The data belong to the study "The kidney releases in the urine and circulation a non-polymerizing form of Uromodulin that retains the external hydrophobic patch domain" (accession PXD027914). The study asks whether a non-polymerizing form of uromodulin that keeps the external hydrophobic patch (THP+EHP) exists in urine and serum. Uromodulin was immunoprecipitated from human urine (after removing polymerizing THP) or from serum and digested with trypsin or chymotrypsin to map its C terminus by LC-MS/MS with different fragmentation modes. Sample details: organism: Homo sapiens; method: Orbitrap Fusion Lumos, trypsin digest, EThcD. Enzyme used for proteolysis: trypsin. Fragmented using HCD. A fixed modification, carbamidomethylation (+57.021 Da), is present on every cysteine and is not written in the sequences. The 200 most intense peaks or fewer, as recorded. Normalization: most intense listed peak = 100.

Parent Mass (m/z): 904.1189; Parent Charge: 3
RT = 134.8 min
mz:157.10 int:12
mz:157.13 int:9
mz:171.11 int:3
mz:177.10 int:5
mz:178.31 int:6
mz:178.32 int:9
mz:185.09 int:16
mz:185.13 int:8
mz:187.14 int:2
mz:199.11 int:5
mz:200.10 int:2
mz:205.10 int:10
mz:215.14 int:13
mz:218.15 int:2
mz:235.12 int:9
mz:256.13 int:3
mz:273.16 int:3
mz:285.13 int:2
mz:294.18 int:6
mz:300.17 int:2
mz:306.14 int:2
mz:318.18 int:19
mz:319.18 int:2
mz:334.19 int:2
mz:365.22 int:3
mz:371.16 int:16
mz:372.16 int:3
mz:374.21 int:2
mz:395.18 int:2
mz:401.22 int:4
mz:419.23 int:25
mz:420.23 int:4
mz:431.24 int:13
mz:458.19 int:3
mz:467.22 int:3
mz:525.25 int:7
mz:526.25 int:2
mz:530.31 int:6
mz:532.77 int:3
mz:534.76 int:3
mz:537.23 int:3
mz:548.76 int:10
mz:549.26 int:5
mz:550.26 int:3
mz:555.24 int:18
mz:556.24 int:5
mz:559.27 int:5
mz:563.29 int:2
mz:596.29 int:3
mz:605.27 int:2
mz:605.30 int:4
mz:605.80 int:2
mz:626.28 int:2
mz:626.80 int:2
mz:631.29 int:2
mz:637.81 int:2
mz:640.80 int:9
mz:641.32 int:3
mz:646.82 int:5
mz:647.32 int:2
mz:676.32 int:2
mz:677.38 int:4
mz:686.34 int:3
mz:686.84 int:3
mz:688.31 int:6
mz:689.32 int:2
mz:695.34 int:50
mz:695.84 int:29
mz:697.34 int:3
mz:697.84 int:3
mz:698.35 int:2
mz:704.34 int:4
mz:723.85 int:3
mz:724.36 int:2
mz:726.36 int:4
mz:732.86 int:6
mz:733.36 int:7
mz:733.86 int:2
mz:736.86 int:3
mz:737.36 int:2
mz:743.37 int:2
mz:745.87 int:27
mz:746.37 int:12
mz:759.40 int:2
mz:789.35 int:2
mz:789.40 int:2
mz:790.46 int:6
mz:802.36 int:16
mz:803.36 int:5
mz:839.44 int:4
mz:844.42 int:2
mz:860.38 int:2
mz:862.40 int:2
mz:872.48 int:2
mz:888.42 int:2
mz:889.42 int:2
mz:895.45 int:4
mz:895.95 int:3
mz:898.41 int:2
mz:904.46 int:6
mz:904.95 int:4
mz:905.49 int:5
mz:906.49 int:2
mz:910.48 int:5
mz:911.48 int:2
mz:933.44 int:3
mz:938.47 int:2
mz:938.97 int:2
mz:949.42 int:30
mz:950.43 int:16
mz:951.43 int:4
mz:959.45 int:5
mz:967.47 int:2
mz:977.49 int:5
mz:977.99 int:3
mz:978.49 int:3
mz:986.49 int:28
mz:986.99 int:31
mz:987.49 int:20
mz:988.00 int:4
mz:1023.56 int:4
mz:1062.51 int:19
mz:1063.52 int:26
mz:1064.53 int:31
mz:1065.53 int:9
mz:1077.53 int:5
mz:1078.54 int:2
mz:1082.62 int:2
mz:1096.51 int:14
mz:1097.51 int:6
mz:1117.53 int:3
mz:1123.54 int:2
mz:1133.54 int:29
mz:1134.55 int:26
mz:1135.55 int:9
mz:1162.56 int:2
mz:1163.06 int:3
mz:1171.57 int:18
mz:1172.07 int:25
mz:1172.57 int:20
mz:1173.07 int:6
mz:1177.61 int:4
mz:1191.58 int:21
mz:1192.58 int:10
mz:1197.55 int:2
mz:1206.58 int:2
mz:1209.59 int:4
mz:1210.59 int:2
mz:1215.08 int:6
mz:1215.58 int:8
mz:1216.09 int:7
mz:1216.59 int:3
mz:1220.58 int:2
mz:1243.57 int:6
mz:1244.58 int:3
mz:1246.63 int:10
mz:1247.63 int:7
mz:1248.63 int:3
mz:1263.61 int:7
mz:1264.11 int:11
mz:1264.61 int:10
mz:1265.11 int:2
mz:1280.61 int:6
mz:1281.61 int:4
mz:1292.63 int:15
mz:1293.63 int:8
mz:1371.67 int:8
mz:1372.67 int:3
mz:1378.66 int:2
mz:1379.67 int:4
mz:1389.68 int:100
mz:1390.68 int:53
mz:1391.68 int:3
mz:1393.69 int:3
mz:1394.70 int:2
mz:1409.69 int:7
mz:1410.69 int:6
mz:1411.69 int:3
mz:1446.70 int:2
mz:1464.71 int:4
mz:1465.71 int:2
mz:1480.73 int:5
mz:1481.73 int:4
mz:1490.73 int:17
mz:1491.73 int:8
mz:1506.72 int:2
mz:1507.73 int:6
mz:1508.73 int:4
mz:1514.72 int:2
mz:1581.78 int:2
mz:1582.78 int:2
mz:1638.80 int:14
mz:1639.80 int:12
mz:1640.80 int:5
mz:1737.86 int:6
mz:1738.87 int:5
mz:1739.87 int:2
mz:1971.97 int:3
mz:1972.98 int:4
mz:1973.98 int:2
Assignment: IAPSPTGDPHVGTAYIALFNYCFAK
Confidence: 98%
Modifications: only the fixed ones; Monoisotopic mass: 2709.3261 Da; Matched intensity: 44%; Measured neutral mass: 2709.335 Da
Interpreted peaks: 218.15 [y2 +AK]; 365.22 [y3 +F]; 525.25 [y4 +C]; 688.31 [y5 +Y]; 802.36 [y6 +N]; 949.42 [y7 +F]; 1062.51 [y8 +L]; 1133.54 [y9 +A]; 1246.63 [y10 +I]; 1409.69 [y11 +Y]; 1480.73 [y12 +A]; 1581.78 [y13 +T]; 1638.80 [y14 +G]; 1737.86 [y15 +V]; 1971.97 [y17 +PH]; 986.49 [y17^2]; 1171.57 [y21^2]; 1215.08 [y22^2 +S]; 1263.61 [y23^2 +P]; 185.13 [b2 +IA]; 1464.71 [b15]; 732.86 [b15^2]; 789.40 [b16^2 +I]; 977.49 [y17-H2O^2]; 1063.52 [y19-H2O^2]; 1162.56 [y21-H2O^2]; 1206.58 [y22-NH3^2]; 1446.70 [b15-H2O]; 723.85 [b15-H2O^2]; 157.13 [a2]; 256.13 [internal-APS]; 334.19 [internal-PHV]; 371.16 [internal-PTGD]; 419.23 [internal-AYIA]; 555.24 [internal-PSPTGD]; 563.29 [internal-PHVGTA]; 605.27 [internal-PTGDPH]; 372.16 [internal-PTGD 13C]; 420.23 [internal-AYIA 13C]; 526.25 [y4 13C]; 556.24 [internal-PSPTGD 13C]; 689.32 [y5 13C]; 724.36 [b15-H2O^2 13C]; 733.36 [b15^2 13C]; 733.86 [b15^2 13C2]; 803.36 [y6 13C]; 950.43 [y7 13C]; 951.43 [y7 13C2]; 977.99 [y17-H2O^2 13C]; 978.49 [y17-H2O^2 13C2]; 986.99 [y17^2 13C]; 987.49 [y17^2 13C2]; 988.00 [y17^2 13C3]; 1134.55 [y9 13C]; 1135.55 [y9 13C2]; 1163.06 [y21-H2O^2 13C]; 1172.07 [y21^2 13C]; 1172.57 [y21^2 13C2]; 1173.07 [y21^2 13C3]; 1215.58 [y22^2 13C]; 1216.09 [y22^2 13C2]; 1216.59 [y22^2 13C3]; 1247.63 [y10 13C]; 1248.63 [y10 13C2]; 1264.11 [y23^2 13C]; 1264.61 [y23^2 13C2]; 1265.11 [y23^2 13C3]; 1410.69 [y11 13C]; 1411.69 [y11 13C2]; 1465.71 [b15 13C]; 1481.73 [y12 13C]; 1582.78 [y13 13C]; 1639.80 [y14 13C]; 1640.80 [y14 13C2]; 1738.87 [y15 13C]; 1739.87 [y15 13C2]; 1972.98 [y17 13C]; 1973.98 [y17 13C2]